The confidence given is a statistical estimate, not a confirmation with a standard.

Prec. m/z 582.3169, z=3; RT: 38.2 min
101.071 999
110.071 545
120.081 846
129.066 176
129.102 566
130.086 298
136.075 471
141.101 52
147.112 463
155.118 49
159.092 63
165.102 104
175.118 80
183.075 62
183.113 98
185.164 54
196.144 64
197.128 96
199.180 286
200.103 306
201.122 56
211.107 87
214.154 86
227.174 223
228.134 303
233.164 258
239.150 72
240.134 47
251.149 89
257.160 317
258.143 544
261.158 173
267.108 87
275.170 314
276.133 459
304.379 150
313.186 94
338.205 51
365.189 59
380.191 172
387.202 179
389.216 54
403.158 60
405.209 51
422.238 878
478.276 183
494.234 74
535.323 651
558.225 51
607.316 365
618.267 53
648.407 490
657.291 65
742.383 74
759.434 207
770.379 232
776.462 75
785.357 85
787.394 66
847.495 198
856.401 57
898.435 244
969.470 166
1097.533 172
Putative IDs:
- LNLHEYQAQIIFQK: 99%
Chemical formula: C81H125N21O22
Theoretical neutral mass: 1743.9308 Da
Bonds covered: 11 of 13
Protein match: Succinate--CoA ligase [ADP-forming] subunit beta, mitochondrial (PCOR1329_LOCUS61974, A0ABN9VWU7)
Residues: 32-45
Measured neutral mass: 1743.929 Da
Fragment ions:
101.071 999 immonium Q
110.071 545 immonium H
120.081 846 immonium F
129.066 176 unknown
129.102 566 y(1)-H2O
130.086 298 y(1)-NH3
136.075 471 immonium Y
141.101 52 unknown
147.112 463 y(1)
155.118 49 unknown
159.092 63 unknown
165.102 104 unknown
175.118 80 unknown
183.075 62 unknown
183.113 98 unknown
185.164 54 unknown
196.144 64 unknown
197.128 96 unknown
199.180 286 internal II-CO
200.103 306 internal QA
201.122 56 unknown
211.107 87 b(2)-NH3
214.154 86 unknown
227.174 223 internal II
228.134 303 b(2)
233.164 258 internal IF-CO
239.150 72 unknown
240.134 47 unknown
251.149 89 internal LH
257.160 317 y(2)-H2O
258.143 544 y(2)-NH3
261.158 173 internal IF
267.108 87 internal HE
275.170 314 y(2)
276.133 459 internal FQ
304.379 150 unknown
313.186 94 internal AQI
338.205 51 unknown
365.189 59 internal NLH
380.191 172 internal LHE
387.202 179 unknown
389.216 54 internal IFQ
403.158 60 unknown
405.209 51 y(3)-NH3
422.238 878 y(3)
478.276 183 b(4)
494.234 74 internal NLHE
535.323 651 y(4)
558.225 51 internal HEYQ
607.316 365 b(5)
618.267 53 unknown
648.407 490 y(5)
657.291 65 unknown
742.383 74 a(6)
759.434 207 y(6)-NH3
770.379 232 b(6)
776.462 75 y(6)
785.357 85 unknown
787.394 66 unknown
847.495 198 y(7)
856.401 57 unknown
898.435 244 b(7)
969.470 166 b(8)
1097.533 172 b(9)

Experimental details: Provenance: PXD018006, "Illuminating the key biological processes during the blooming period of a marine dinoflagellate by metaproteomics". The sample was taken from Prorocentrum donghaiense. The sample: material: cells (field phytoplankton); setting: coastal sea, dinoflagellate bloom area; extract: tryptic peptides, high-pH reversed-phase fraction. The peptides come from proteins digested with trypsin. Mass spectrometer: Q Exactive HF. Fragmentation method: HCD.